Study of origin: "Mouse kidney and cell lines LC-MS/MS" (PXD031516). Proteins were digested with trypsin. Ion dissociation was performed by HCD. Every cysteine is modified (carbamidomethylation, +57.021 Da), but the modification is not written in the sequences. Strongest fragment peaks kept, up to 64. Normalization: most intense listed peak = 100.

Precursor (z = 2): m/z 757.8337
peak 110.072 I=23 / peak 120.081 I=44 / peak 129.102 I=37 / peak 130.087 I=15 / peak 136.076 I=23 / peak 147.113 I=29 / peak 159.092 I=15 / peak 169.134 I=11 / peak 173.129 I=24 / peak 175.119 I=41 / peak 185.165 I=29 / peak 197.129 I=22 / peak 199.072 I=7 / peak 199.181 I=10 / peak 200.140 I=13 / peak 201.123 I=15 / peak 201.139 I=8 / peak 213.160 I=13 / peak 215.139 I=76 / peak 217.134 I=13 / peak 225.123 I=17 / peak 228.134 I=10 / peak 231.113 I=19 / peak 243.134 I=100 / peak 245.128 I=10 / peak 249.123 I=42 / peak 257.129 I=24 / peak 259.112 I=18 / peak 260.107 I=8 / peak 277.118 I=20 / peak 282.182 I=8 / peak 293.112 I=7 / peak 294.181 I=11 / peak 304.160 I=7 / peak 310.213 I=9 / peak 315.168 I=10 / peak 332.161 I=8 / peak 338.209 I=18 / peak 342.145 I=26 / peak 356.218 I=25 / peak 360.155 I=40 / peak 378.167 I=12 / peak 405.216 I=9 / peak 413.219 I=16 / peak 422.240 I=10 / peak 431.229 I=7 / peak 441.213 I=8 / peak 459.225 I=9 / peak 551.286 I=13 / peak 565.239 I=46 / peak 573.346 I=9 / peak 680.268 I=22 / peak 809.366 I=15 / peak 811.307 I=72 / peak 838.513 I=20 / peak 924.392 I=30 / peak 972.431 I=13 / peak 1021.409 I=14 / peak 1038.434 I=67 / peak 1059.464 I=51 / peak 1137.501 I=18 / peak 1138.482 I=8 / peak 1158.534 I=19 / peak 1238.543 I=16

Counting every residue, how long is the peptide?
A total of 12 residues.

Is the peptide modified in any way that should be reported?
No.

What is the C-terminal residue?
Arginine, symbol R.

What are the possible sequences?
EFTVNIMDTCER
Probability: 0.99

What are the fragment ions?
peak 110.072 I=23 ? / peak 120.081 I=44 imm F / peak 129.102 I=37 ? / peak 130.087 I=15 ? / peak 136.076 I=23 ? / peak 147.113 I=29 ? / peak 159.092 I=15 ? / peak 169.134 I=11 ? / peak 173.129 I=24 ? / peak 175.119 I=41 y1 / peak 185.165 I=29 ? / peak 197.129 I=22 ? / peak 199.072 I=7 ? / peak 199.181 I=10 ? / peak 200.140 I=13 ? / peak 201.123 I=15 ? / peak 201.139 I=8 ? / peak 213.160 I=13 ? / peak 215.139 I=76 ? / peak 217.134 I=13 ? / peak 225.123 I=17 ? / peak 228.134 I=10 ? / peak 231.113 I=19 ? / peak 243.134 I=100 ? / peak 245.128 I=10 ? / peak 249.123 I=42 a2 / peak 257.129 I=24 ? / peak 259.112 I=18 ? / peak 260.107 I=8 ? / peak 277.118 I=20 b2 / peak 282.182 I=8 ? / peak 293.112 I=7 ? / peak 294.181 I=11 ? / peak 304.160 I=7 y2 / peak 310.213 I=9 ? / peak 315.168 I=10 internal-TVN / peak 332.161 I=8 ? / peak 338.209 I=18 ? / peak 342.145 I=26 ? / peak 356.218 I=25 ? / peak 360.155 I=40 b3-18 / peak 378.167 I=12 b3 / peak 405.216 I=9 ? / peak 413.219 I=16 ? / peak 422.240 I=10 ? / peak 431.229 I=7 ? / peak 441.213 I=8 ? / peak 459.225 I=9 b4-18 / peak 551.286 I=13 ? / peak 565.239 I=46 y4 / peak 573.346 I=9 ? / peak 680.268 I=22 y5 / peak 809.366 I=15 ? / peak 811.307 I=72 y6 / peak 838.513 I=20 ? / peak 924.392 I=30 y7 / peak 972.431 I=13 ? / peak 1021.409 I=14 y8-17 / peak 1038.434 I=67 y8 / peak 1059.464 I=51 ? / peak 1137.501 I=18 y9 / peak 1138.482 I=8 ? / peak 1158.534 I=19 ? / peak 1238.543 I=16 y10

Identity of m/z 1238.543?
It is y10 at m/z 1238.543: the last 10 residues (TVNIMDTCER), charge 1+.